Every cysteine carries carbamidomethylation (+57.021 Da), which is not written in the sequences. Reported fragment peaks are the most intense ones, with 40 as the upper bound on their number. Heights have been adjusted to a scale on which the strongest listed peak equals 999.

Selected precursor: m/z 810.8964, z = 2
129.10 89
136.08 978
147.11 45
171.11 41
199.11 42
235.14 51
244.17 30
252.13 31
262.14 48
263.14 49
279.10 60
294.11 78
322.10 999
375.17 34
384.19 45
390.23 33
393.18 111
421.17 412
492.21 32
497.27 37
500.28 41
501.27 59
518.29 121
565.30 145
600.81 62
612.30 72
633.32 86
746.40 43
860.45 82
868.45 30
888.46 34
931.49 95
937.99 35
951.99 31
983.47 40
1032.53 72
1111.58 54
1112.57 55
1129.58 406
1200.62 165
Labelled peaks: 147.11 = y1 +K, 262.14 = y2 +D, 390.23 = y3 +K, 518.29 = y4 +Q, 633.32 = y5 +D, 746.40 = y6 +L, 860.45 = y7 +N, 931.49 = y8 +A, 1032.53 = y9 +T, 1129.58 = y10 +P, 565.30 = y10 2+, 1200.62 = y11 +A, 600.81 = y11 2+, 322.10 = b2 +[Carbamyl]-DY, 421.17 = b3 +V, 492.21 = b4 +A, 129.10 = y1-H2O, 500.28 = y4-H2O, 501.27 = y4-NH3, 1111.58 = y10-H2O, 1112.57 = y10-NH3, 294.11 = a2, 393.18 = a3, 171.11 = internal-VA, 199.11 = internal-PT, 235.14 = internal-YV-CO, 263.14 = internal-YV, 384.19 = internal-PTAN, 497.27 = internal-PTANL, 612.30 = internal-PTANLD, 136.08 = immonium Y
Hits:
1. [Carbamyl]-DYVAPTANLDQKDK (prob. 99%)
PTMs: carbamylation on the N-terminus | Mass error: -0.5 ppm | Intensity explained: 93% | From protein: Staphylococcal nuclease domain-containing protein 1 (SND1, Q7KZF4) | Location: 328-341 | Species: Homo sapiens | Measured neutral mass: 1619.778 Da | Residues whose order the peaks leave open: D1-Y2

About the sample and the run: The sample was taken from Homo sapiens. Conditions of this sample: material: lung tissue; clinical group: lung squamous cell carcinoma tumor; method: label-free LC-MS/MS, Q Exactive, basic reversed-phase fractionation; fraction: bRPLC fraction 02. Cleaved with trypsin. Precursor fragmentation: HCD.